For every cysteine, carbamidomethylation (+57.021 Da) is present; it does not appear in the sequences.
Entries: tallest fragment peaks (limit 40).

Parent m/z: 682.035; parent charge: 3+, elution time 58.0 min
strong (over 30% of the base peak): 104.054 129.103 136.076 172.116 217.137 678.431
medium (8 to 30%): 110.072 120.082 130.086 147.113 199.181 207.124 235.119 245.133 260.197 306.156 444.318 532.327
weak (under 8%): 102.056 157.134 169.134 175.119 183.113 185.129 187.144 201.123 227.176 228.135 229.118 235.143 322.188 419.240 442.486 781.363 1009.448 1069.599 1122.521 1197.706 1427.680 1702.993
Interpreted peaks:
  104.054 Imm-M
  110.072 Imm-H
  129.103 y1-H2O
  130.086 y1-NH3
  136.076 Imm-Y
  147.113 y1
  157.134 int AL-CO
  185.129 int AL
  187.144 y3++
  199.181 int LL-CO
  201.123 int LD-CO
  207.124 int PH-CO
  217.137 a2
  227.176 int LL
  229.118 int LD
  235.119 int PH
  245.133 b2
  260.197 y2
  306.156 int PHA
  322.188 int HAL
  419.240 int IPHA
  444.318 y4
  532.327 int PHALL
  678.431 y6
  1069.599 y9
  1197.706 y10
Sequence: MLLDSDTAKDYIPHALLK 90%
PTMs: none
Formula: C92H150N22O28S
Bond coverage: 8 of 17
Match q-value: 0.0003
From protein: Amino acid permease (ycaM, A0A0B7GTE5)
Residues the ladder does not order: M1-L2, L3-A8, D10-I12, P13-H14

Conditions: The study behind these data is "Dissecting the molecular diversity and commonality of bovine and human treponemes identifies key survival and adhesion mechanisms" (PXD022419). Recorded for this sample: material: cell pellet. The proteins were cleaved with trypsin. These spectra were measured on Q Exactive.